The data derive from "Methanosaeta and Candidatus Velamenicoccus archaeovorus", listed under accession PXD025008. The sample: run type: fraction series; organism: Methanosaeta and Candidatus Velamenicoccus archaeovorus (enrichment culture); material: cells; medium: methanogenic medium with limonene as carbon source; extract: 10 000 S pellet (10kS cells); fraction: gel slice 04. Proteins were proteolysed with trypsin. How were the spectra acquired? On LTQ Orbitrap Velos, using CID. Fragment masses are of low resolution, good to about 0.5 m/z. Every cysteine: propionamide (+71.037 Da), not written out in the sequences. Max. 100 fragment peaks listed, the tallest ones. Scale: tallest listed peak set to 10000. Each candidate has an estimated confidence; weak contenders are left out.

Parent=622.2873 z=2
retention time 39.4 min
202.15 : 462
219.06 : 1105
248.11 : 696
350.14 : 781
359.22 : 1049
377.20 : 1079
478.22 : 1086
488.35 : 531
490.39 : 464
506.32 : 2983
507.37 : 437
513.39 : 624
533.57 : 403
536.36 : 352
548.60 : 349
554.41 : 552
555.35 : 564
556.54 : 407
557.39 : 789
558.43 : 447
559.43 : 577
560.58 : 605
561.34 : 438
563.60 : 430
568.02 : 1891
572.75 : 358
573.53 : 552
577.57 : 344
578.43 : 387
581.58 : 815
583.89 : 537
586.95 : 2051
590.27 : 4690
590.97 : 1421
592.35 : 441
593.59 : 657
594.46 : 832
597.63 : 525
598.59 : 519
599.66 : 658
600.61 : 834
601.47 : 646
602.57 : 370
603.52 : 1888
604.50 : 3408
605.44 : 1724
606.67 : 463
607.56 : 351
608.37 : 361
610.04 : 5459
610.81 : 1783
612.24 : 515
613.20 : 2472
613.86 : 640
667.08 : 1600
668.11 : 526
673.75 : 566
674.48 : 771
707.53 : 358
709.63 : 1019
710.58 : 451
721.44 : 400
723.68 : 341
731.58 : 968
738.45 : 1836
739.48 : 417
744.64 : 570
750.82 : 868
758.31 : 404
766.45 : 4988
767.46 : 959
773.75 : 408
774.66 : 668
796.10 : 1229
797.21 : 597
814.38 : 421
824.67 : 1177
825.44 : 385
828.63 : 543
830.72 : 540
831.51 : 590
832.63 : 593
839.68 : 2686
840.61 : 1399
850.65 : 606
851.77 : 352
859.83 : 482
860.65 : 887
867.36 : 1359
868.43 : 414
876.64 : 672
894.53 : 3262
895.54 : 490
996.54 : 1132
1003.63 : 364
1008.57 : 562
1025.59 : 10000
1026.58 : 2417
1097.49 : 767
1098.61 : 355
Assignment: AM(ox)MQFLEETK - 0.99
PTMs: oxidation on M2
Calculated mass: 1242.5624 Da
Matched intensity: 40%
Observed mass: 1242.560 Da
Stretches of unproven order: F5-L6
Fragment matches: y3 (377.20) | y4 (506.32) | y6 (766.45) | y7 (894.53) | y8 (1025.59) | y9++ (586.95) | b2 (219.06) | b3 (350.14) | b4 (478.22) | b6 (738.45) | b7 (867.36) | b8 (996.54) | b9 (1097.49) | y3-H2O (359.22) | y4-H2O (488.35) | y8-NH3 (1008.57) | b5-NH3 (608.37) | b6-NH3 (721.44) | precursor-H2O++ (613.20) | y4 M+1 (507.37) | b6 M+1 (739.48) | y6 M+1 (767.46) | b7 M+1 (868.43) | y7 M+1 (895.54) | y8 M+1 (1026.58) | b9 M+1 (1098.61)